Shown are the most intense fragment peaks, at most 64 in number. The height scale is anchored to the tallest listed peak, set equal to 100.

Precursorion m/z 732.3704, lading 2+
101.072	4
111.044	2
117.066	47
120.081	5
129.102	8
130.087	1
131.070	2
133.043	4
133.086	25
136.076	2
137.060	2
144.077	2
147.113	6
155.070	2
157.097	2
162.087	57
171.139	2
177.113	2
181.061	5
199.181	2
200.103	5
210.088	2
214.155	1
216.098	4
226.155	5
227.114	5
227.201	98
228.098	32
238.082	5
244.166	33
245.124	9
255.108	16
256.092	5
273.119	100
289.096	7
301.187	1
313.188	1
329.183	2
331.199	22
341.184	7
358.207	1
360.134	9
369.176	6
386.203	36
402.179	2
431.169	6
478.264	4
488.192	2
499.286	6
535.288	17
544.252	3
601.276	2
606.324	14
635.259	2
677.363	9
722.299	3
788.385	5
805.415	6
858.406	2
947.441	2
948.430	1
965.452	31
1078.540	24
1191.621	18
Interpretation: (cam)-SQLIC(cam)QAAGFSPK
How sure: 0.70
Next best: other, 0.30
Precursor neutral mass: 1462.726 Da
Identified fragments:
* 101.072 = imm Q
* 117.066 = a1
* 120.081 = imm F
* 129.102 = y1-H2O
* 130.087 = y1-NH3
* 133.043 = imm C(cam)
* 147.113 = y1
* 200.103 = internal QA
* 226.155 = y2-H2O
* 244.166 = y2
* 245.124 = a2
* 255.108 = b2-H2O
* 256.092 = b2-NH3
* 273.119 = b2
* 289.096 = internal C(cam)Q
* 313.188 = y3-H2O
* 331.199 = y3
* 358.207 = a3
* 360.134 = internal C(cam)QA
* 369.176 = b3-NH3
* 386.203 = b3
* 402.179 = internal IC(cam)Q
* 431.169 = internal C(cam)QAA
* 478.264 = y4
* 499.286 = b4
* 535.288 = y5
* 606.324 = y6
* 677.363 = y7
* 788.385 = y8-NH3
* 805.415 = y8
* 858.406 = b7
* 947.441 = y9-H2O
* 948.430 = y9-NH3
* 965.452 = y9
* 1078.540 = y10
* 1191.621 = y11

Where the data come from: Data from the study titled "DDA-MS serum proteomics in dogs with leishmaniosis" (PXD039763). Sampled organism(s): Canis lupus familiaris. Sample conditions: material: serum; extract: SCX elution 100 mM NH4HCO3. The proteins were cleaved with trypsin. The measurements were made on Q Exactive.